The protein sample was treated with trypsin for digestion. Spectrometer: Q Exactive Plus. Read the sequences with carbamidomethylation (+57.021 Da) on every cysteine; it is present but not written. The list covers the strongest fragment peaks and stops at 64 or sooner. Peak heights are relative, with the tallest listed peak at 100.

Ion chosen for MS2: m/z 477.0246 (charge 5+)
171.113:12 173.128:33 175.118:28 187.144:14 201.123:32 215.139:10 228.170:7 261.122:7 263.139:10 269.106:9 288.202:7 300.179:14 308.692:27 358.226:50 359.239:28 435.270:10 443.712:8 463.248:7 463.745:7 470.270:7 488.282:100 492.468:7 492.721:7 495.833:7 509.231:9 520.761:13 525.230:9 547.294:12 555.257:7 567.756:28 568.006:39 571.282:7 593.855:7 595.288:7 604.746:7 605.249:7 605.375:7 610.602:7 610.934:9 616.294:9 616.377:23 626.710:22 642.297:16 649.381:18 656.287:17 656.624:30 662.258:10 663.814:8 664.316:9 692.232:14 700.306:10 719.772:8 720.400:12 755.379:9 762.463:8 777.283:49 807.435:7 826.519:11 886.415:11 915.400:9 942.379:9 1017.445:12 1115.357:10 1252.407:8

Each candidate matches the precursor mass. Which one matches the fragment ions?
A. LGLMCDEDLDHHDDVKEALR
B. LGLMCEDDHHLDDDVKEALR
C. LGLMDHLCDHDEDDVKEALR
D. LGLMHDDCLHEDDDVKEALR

D

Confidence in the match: 0.99
Ion assignments: b2 = 171.113; y1 = 175.118; y2 = 288.202; y5-NH3(2+) = 300.179; y5(2+) = 308.692; y6(2+) = 358.226; y3 = 359.239; y4-H2O = 470.270; y4 = 488.282; y10(2+) = 595.288; y15(3+) = 610.602; y15(3+) M+1 = 610.934; y5 = 616.377; y16(3+) = 656.287; y16(3+) M+1 = 656.624; y11(2+) = 663.814; y11(2+) M+1 = 664.316; y15(2+) = 915.400; b8 = 942.379